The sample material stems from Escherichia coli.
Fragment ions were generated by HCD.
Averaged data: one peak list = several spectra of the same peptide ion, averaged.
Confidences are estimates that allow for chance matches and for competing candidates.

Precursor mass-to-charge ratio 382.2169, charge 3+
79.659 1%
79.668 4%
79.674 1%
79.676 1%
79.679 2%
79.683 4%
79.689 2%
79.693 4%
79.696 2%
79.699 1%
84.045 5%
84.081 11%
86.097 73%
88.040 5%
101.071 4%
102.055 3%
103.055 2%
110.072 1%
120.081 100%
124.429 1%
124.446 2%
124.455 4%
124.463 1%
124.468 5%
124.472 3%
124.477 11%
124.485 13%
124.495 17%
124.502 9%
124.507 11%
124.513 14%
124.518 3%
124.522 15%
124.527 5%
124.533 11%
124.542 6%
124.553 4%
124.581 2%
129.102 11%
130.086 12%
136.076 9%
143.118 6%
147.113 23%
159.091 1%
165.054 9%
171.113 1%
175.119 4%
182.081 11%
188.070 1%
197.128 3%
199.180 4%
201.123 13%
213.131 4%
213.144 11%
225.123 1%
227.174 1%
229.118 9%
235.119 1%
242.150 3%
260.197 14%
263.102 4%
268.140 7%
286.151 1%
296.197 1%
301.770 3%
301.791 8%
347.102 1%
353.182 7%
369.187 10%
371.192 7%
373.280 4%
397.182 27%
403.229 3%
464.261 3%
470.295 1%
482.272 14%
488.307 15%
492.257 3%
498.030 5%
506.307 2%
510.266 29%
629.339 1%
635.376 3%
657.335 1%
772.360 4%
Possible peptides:
- E(pyro)RELFDLIK [99%]
Calculated mass: 1143.6288 Da; Matched intensity: 60%; Bond coverage: 7 of 8; Species: Escherichia coli
Peak assignments:
ion	m/z
y1	147.11
y2	260.20
y3	373.28
y4	488.31
y5	635.38
b2	268.14
b3	397.18
b4	510.27
b5	657.34
b6	772.36
y1-H2O	129.10
y1-NH3	130.09
y4-H2O	470.30
b4-H2O	492.26
a1	84.05
a3	369.19
a4	482.27
a5	629.34
LI-CO internal	199.18
DL-CO internal	201.12
LI internal	227.17
DL internal	229.12
FD internal	263.10
RE internal	286.15
Imm-K-NH3	84.08
Imm-L/I	86.10
Imm-D	88.04
Imm-E	102.06
Imm-F	120.08